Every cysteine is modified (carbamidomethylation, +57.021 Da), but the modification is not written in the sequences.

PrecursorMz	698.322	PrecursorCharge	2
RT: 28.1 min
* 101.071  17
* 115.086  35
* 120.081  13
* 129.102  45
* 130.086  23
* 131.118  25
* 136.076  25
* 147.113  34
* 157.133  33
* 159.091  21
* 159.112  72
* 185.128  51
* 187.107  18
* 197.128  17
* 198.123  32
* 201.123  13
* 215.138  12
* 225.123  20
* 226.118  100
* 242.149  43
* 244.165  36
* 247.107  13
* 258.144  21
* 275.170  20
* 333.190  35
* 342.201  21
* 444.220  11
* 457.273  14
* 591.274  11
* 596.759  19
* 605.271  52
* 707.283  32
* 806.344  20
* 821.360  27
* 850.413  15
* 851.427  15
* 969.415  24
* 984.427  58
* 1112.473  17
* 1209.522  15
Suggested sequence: SVPQYTEEEWK (0.99)
Elemental formula: C63H90N14O22; Theoretical neutral mass: 1394.6354 Da; Explained intensity: 45%; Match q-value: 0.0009; Protein: Coatomer subunit gamma (DASC09_059120, A0AAV5QUP4); Residues the ladder does not order: S1-V2, T6-E7
Ions assigned:
a(2)	159.11
y(7)	984.43
y(9) 2+	605.27
y(1)-H2O	129.10
y(2)	333.19
y(1)	147.11
y(6)	821.36
immonium Y	136.08
y(1)-NH3	130.09
immonium W	159.09
y(9)-NH3 2+	596.76
b(2)	187.11
y(8)	1112.47
immonium Q	101.07
y(9)	1209.52
y(3)-H2O	444.22
y(4)	591.27

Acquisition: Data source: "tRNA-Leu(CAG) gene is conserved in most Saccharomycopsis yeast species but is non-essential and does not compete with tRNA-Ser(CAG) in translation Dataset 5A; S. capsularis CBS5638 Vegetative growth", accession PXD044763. The sample was sourced from Saccharomycopsis capsularis. Conditions of this sample: strain: CBS5638; material: cells; time: 3 days (vegetative growth); medium: YPD agar. Peptides were produced with trypsin as the protease. Precursors were fragmented using HCD; instrument: Q Exactive.